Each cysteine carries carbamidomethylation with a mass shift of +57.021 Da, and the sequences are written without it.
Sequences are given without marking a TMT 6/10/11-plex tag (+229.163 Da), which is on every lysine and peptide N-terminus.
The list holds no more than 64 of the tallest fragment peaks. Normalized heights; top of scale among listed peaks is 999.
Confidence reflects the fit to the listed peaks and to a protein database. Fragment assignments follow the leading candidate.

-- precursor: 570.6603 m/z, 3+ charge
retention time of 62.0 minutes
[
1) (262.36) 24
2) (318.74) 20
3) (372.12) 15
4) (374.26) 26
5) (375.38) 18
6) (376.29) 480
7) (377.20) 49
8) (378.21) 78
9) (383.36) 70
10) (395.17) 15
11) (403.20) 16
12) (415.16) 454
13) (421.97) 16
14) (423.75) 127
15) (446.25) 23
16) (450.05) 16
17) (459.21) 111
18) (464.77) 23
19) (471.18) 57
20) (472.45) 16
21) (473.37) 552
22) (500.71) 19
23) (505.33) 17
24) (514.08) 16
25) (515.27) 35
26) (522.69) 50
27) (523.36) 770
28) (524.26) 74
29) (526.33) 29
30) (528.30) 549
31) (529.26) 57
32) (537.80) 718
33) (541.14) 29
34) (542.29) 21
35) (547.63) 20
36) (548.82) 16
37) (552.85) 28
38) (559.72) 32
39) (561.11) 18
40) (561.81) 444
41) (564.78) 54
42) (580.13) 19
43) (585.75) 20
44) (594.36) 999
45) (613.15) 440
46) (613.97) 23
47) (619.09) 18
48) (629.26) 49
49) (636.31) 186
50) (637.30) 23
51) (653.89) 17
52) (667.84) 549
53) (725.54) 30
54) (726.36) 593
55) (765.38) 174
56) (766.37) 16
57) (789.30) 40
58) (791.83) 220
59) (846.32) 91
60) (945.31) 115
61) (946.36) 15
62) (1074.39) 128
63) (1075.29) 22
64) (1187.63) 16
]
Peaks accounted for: 376.29 is y1 +K, 523.36 is y2 +F, 262.36 is y2++, 636.31 is y3 +L, 765.38 is y4 +E, 383.36 is y4++, 541.14 is y7++ +CGV, 515.27 is b3 +TAL, 629.26 is b4 +N, 789.30 is b5 +C, 846.32 is b6 +G, 945.31 is b7 +V, 473.37 is b7++, 1074.39 is b8 +E, 537.80 is b8++, 594.36 is b9++ +L, 667.84 is b10++ +F, 374.26 is a2, 423.75 is b6++ or y5-H2O++, 564.78 is p-H2O+++, 377.20 is y1 M+1, 524.26 is y2 M+1, 637.30 is y3 M+1, 766.37 is y4 M+1, 946.36 is b7 M+1, 1075.29 is b8 M+1
Leading candidate: TALNCGVELFK
Estimated confidence: 99%
Next best: none found
Modified residues: only the fixed ones; Molecular formula: C71[13C]8H130N16[15N]2O21S; Precursor mass error: +0.2 ppm; Cleavages seen: 8 of 10; Neutral mass: 1708.959 Da; Termini: one end was not made by the enzyme

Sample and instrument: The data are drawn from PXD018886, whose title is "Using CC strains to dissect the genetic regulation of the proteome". The sample was taken from Mus musculus. Conditions of this sample: material: liver; strain: Collaborative Cross inbred strains (mixed); mixed: 10 Collaborative Cross mice of both sexes plus pooled reference channel. Proteins were proteolysed with trypsin. Which instrument and fragmentation? Orbitrap Fusion Lumos and CID. Low-resolution MS/MS; allow 0.5 m/z on fragment masses.